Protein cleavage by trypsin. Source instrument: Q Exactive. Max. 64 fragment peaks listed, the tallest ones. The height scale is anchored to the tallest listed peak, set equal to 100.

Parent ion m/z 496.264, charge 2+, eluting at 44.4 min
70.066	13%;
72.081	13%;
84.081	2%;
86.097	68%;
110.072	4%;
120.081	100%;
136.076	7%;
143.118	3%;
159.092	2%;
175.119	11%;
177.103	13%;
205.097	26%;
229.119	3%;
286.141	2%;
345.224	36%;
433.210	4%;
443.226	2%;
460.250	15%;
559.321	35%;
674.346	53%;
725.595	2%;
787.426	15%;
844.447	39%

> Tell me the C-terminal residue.
That is arginine (R).

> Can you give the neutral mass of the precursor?
990.513 Da. Working: subtract the proton mass 1.00728 from the m/z, then multiply by 2.

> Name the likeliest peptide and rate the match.
FGLDVDGLR [99%]

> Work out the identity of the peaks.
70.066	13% [?];
72.081	13% [imm. V];
84.081	2% [?];
86.097	68% [imm. L/I];
110.072	4% [?];
120.081	100% [imm. F];
136.076	7% [?];
143.118	3% [?];
159.092	2% [?];
175.119	11% [y1];
177.103	13% [a2];
205.097	26% [b2];
229.119	3% [int(LD)];
286.141	2% [int(GLD)];
345.224	36% [y3];
433.210	4% [b4];
443.226	2% [y4-NH3];
460.250	15% [y4];
559.321	35% [y5];
674.346	53% [y6];
725.595	2% [?];
787.426	15% [y7];
844.447	39% [y8]